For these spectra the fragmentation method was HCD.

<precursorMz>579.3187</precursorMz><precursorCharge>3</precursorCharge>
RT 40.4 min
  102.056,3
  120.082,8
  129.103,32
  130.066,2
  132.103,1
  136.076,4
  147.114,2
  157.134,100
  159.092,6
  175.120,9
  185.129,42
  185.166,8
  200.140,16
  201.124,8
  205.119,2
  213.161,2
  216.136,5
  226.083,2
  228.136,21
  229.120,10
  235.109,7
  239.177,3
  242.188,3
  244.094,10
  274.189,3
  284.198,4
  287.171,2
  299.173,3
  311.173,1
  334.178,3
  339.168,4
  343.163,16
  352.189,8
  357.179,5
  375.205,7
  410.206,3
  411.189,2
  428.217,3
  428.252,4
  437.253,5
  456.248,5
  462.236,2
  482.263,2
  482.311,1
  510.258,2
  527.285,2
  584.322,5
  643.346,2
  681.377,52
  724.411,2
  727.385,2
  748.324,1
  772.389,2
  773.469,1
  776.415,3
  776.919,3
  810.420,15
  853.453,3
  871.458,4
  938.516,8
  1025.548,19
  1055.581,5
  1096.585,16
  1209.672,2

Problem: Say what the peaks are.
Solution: a2 157.134, y5 681.377, b2 185.129, internal NL 228.136, y8 1025.548, internal NL-CO 200.140, y9 1096.585, internal VEN 343.163, y6 810.420, internal VE 229.120, internal EN 244.094, y1 175.120, internal VE-CO 201.124, y7 938.516, immonium F 120.082, internal LV-CO 185.166, internal ENL 357.179, y4 584.322, internal SK 216.136, y3 437.253, b10 1055.581, internal LVEN 456.248, immonium Y 136.076, b3 284.198, internal ENL-H2O 339.168, internal ENLA 428.217, internal NLA 299.173, immonium E 102.056, y13^2 isotope 776.919, y2 274.189, y13^2 776.415, b5 527.285, internal LV 213.161, internal EN-H2O 226.083, b5-NH3 510.258, internal ASK 287.171, y10 1209.672

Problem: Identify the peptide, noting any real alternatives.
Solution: ALVENLASKEPFYVR
P(correct): 99%
Runners-up: none in contention

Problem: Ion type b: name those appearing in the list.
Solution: b2, b3, b5 and b10.

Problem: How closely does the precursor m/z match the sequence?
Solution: The m/z should be 579.3174 in theory, so the error is +2.2 ppm.

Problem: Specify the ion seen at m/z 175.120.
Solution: The annotation at m/z 175.120 is y1, which stands for the last residue (R), charge 1+.

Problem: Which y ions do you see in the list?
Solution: y1, y2, y3, y4, y5, y6, y7, y8, y9, y10 and y13.